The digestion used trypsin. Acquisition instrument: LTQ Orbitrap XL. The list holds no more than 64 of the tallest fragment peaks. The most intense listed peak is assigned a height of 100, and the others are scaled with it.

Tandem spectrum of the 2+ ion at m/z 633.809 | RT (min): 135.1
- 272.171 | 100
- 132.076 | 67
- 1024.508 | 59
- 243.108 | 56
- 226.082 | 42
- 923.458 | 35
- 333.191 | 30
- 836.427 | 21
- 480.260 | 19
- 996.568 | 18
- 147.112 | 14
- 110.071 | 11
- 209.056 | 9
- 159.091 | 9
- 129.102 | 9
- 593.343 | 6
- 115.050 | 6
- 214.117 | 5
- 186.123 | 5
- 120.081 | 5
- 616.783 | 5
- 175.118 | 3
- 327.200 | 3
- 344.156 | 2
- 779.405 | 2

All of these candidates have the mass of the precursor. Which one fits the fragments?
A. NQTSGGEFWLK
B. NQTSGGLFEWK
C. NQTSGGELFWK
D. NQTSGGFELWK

NQTSGGELFWK, option C.

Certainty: 99%
Peak labels:
115.050 internal GG
120.081 Imm-F
129.102 y1-H2O
147.112 y1
159.091 Imm-W
226.082 b2-NH3
243.108 b2
333.191 y2
344.156 b3
480.260 y3
593.343 y4
779.405 y6
836.427 y7
923.458 y8
1024.508 y9